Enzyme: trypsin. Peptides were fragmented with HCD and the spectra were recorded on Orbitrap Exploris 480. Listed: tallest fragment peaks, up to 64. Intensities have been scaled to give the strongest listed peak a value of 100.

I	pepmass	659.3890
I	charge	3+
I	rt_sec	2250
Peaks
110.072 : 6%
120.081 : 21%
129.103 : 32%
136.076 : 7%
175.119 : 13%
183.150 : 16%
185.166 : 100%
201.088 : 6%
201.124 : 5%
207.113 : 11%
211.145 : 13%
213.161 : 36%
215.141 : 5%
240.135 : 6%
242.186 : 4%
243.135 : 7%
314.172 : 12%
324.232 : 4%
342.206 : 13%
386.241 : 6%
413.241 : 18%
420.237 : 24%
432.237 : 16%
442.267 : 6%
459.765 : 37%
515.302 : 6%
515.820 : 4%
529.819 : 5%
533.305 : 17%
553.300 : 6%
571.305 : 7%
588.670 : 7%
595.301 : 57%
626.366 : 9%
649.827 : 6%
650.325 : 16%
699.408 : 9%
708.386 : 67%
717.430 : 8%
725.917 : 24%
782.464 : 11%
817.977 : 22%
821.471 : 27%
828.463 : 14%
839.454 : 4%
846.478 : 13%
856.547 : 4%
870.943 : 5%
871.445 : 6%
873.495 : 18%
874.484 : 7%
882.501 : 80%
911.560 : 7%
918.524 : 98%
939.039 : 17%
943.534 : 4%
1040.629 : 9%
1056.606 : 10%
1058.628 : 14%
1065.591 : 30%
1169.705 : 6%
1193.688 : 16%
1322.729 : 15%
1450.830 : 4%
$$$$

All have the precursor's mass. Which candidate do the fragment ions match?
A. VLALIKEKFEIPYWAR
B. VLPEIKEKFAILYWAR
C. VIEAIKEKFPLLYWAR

C
A count of matched b and y ions gives 6 for A, 8 for B and 23 for C.

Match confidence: 99%
Fragment annotation: 120.081: immonium F | 136.076: immonium Y | 175.119: y1 | 183.150: PL-CO internal | 185.166: a2 | 201.088: EA internal | 211.145: PL internal | 213.161: b2 | 215.141: IE-CO internal | 242.186: IK internal | 243.135: IE internal | 314.172: IEA internal | 324.232: PLL internal | 342.206: b3 | 386.241: KEK internal | 413.241: b4 | 432.237: y3 | 442.267: EAIK internal | 459.765: y7 2+ | 529.819: b9 2+ | 533.305: y8 2+ | 588.670: y14 3+ | 595.301: y4 | 626.366: y15 3+ | 708.386: y5 | 725.917: y11 2+ | 782.464: y12 2+ | 817.977: y13 2+ | 821.471: y6 | 873.495: y14-H2O 2+ | 882.501: y14 2+ | 911.560: b8 | 918.524: y7 | 939.039: y15 2+ | 1058.628: b9 | 1065.591: y8 | 1193.688: y9 | 1322.729: y10 | 1450.830: y11